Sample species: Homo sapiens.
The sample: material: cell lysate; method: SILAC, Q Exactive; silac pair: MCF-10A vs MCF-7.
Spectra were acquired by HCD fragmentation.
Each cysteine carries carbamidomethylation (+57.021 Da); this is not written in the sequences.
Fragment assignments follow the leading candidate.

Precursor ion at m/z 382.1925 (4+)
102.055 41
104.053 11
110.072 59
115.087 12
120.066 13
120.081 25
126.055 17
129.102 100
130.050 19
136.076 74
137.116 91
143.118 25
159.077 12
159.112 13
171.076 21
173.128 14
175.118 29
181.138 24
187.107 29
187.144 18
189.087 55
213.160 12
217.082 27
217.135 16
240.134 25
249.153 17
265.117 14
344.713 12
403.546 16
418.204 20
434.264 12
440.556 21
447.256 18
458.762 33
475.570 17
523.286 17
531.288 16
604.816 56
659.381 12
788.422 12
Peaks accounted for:
immonium Y 136.076
y9++ 604.816
b2 189.087
immonium E 102.055
y7++ 458.762
y1 175.118
b2-H2O 171.076
y3 418.204
y8++ 523.286
y11+++ 475.570
y9+++ 403.546
y4 531.288
y6 788.422
y5 659.381
Proposed peptide: TSEYEKEKLNER, 99%
Formula: C64H104N18O25
Theoretical neutral mass: 1524.7420 Da
Precursor error: -0.7 ppm
Species: Homo sapiens
Observed mass: 1524.741 Da